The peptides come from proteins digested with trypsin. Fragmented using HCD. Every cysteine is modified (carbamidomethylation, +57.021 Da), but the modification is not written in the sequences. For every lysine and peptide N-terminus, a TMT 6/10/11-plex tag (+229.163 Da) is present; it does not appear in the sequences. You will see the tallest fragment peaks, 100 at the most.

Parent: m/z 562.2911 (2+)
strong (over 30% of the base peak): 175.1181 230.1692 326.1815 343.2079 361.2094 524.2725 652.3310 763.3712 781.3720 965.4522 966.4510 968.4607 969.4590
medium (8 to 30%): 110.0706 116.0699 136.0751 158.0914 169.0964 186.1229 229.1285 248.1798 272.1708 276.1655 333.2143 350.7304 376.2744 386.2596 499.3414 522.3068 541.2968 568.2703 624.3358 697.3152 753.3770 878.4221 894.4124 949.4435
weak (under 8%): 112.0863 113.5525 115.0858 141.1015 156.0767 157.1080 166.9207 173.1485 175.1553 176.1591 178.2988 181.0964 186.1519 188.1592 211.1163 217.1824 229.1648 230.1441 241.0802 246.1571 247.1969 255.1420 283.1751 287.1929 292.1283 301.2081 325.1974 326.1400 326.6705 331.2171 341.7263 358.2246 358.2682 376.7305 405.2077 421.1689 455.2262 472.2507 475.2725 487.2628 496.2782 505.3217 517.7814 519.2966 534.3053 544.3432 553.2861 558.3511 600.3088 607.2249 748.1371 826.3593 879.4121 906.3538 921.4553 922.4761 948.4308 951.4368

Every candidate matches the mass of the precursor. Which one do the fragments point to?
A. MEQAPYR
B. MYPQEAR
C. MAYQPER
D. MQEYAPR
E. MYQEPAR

E. Looking at matched b and y ions, we get 3 for A, 7 for B, 3 for C, 6 for D and 11 for E.

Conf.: very high
Annotation:
112.0863	imm(R-NH3)
136.0751	imm(Y)
141.1015	internal-PA-CO
157.1080	y(1)-H2O
158.0914	y(1)-NH3
169.0964	internal-PA
175.1181	y(1)
229.1285	y(2)-NH3
230.1692	intact tag
246.1571	y(2)
292.1283	internal-YQ
325.1974	y(3)-H2O
326.1815	y(3)-NH3
333.2143	a(1)
343.2079	y(3)
361.2094	b(1)
421.1689	internal-YQE
455.2262	y(4)-NH3
472.2507	y(4)
496.2782	a(2)
524.2725	b(2)
553.2861	precursor-H2O²⁺
600.3088	y(5)
624.3358	a(3)
652.3310	b(3)
753.3770	a(4)
763.3712	y(6)
781.3720	b(4)
878.4221	b(5)